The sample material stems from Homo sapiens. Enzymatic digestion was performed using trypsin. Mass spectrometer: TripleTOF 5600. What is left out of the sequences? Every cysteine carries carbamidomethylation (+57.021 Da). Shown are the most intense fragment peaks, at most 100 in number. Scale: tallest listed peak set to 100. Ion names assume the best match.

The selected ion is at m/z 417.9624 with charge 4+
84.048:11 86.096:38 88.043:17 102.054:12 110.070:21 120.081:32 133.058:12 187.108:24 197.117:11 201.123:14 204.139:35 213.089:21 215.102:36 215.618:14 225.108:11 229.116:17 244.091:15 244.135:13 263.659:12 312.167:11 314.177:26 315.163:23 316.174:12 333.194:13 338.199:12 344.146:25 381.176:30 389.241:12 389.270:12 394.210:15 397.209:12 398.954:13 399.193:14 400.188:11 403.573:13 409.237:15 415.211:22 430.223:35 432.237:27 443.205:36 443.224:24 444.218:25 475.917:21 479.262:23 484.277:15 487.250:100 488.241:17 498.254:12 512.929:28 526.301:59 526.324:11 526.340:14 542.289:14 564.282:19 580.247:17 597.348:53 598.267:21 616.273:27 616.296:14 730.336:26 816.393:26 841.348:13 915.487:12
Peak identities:
- 430.223: y4
- 215.618: y4++
- 487.250: y5
- 616.296: y6
- 915.487: y9
- 564.282: y11++
- 215.102: b2
- 314.177: b3
- 443.205: b4
- 542.289: b5
- 315.163: y3-H2O
- 400.188: y8-NH3++
- 187.108: a2
- 344.146: int. DVE
- 397.209: int. LEGP
- 86.096: immonium L/I
- 102.054: immonium E
Match: VDVEVPDVSLEGPEGK
Match confidence: 0.99
Alternatives: n/a
PTMs: none
Share of listed intensity explained: 34%
Cleavages seen: 8 of 15
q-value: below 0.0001
Residues whose order the peaks leave open: V1-D2, P6-D7, V8-L10, P13-K16